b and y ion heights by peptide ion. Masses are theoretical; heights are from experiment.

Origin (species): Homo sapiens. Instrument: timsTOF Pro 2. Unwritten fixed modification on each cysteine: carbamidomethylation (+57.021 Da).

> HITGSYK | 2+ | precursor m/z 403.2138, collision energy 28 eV
251.15	67	b2
310.18	39	y2
352.20	69	b3
397.21	100	y3
409.22	47	b4
454.23	28	y4
496.25	73	b5
555.28	76	y5
668.36	65	y6

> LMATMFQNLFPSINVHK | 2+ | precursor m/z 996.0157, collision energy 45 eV
497.28	95	y4
548.26	100	b5
695.33	74	b6
794.45	44	y7
941.52	58	y8
1168.65	19	y10
1294.63	42	b11
1296.71	89	y11
1443.77	42	y12
1574.81	18	y13

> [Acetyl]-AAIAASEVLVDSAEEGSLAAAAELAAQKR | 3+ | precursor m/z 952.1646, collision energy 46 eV
369.21	11	b4
440.25	22	b5
527.28	65	b6
656.33	100	b7
886.96	31	y18^2+
1050.55	52	y21^2+
1099.62	23	y11

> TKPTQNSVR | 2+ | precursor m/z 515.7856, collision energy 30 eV
361.22	80	y3
475.26	28	y4
603.32	15	y5
704.37	51	y6
801.42	100	y7

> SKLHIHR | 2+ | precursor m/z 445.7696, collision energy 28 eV
312.18	30	y2
329.22	16	b3
425.26	50	y3
466.28	18	b4
562.32	100	y4
579.36	8	b5
675.40	92	y5
716.42	9	b6
803.50	19	y6

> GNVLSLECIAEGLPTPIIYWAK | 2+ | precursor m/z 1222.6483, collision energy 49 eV
384.22	100	b4
567.29	44	y4
680.38	37	y5
890.51	43	y7
1057.53	28	b10
1088.61	19	y9
1258.72	57	y11
1356.68	19	b13
1458.80	24	y13

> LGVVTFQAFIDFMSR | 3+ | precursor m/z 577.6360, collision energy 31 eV
393.19	15	y3
540.26	67	y4
655.29	100	y5
768.37	48	y6
816.46	26	b8
915.44	66	y7
963.53	66	b9
1114.54	69	y9
1362.65	26	y11